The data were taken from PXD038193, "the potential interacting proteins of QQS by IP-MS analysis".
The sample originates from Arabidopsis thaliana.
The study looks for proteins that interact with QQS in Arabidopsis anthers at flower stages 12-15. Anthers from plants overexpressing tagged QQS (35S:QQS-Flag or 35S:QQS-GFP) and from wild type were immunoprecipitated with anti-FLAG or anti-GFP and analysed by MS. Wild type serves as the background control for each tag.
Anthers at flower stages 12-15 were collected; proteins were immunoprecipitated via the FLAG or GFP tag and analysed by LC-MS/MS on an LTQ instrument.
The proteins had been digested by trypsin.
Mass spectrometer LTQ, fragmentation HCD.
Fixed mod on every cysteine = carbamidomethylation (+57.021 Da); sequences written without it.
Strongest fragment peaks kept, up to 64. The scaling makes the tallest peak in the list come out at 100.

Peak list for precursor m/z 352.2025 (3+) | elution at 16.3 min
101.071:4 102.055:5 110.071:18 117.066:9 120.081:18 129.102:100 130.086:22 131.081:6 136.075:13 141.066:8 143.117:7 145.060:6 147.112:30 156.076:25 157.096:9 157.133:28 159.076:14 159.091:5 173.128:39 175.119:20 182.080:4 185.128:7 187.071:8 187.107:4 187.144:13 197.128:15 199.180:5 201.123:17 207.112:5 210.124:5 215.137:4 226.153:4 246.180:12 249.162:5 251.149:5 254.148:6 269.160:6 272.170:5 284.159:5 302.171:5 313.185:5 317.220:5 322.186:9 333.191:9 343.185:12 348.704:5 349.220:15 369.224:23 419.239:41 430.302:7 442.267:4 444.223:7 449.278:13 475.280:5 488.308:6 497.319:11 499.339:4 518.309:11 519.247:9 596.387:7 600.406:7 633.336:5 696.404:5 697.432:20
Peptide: SGTLAHIEVK - secure, 99%
Chemical formula: C46H79N13O15 | Calculated monoisotopic mass: 1053.5819 Da | Share of listed intensity explained: 29% | Cleavages seen: 6 of 9 | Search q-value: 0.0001 | Observed mass: 1053.586 Da
What each peak is: 102.055 Imm-E, 110.071 Imm-H, 117.066 a2, 129.102 y1-H2O, 130.086 y1-NH3, 145.060 b2, 147.112 y1, 246.180 y2, 313.185 y5++, 348.704 y6++, 475.280 y9-H2O++, 488.308 y4, 696.404 y6